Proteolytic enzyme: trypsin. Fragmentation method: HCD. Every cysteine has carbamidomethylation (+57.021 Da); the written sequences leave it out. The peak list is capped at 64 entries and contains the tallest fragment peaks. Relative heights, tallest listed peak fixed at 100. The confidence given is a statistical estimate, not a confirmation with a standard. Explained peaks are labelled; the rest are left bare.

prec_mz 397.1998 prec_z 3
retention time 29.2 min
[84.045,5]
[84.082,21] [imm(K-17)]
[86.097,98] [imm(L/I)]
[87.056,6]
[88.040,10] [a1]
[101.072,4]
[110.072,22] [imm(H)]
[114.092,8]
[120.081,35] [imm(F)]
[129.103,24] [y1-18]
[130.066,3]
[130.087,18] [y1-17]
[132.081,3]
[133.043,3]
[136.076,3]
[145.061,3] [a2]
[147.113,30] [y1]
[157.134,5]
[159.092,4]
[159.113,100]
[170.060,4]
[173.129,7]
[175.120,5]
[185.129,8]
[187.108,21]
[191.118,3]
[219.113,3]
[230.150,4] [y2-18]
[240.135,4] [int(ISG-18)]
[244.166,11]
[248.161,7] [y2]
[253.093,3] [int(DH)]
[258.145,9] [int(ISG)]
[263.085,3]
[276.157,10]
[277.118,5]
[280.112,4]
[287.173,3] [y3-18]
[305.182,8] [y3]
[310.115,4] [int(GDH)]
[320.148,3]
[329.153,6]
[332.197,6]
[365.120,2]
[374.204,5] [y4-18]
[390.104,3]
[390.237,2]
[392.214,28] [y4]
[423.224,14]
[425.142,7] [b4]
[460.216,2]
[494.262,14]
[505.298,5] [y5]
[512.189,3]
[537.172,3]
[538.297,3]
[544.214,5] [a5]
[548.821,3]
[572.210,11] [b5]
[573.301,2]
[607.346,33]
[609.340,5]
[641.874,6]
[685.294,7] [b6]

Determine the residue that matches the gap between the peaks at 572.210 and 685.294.
The residue mass of leucine or isoleucine (L/I) is 113.084, which matches the gap of 113.084.

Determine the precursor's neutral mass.
From (m/z − 1.00728) × 3 we get 1188.578 Da.

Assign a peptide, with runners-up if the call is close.
DGDHFLISGTK
Match probability: 0.99

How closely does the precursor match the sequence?
The m/z should be 397.1998 in theory, so the error is +0.1 ppm.

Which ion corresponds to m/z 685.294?
m/z 685.294 = b6; the first 6 residues (DGDHFL), charge 1+.

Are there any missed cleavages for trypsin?
No missed cleavages.

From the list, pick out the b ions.
b4, b5 and b6.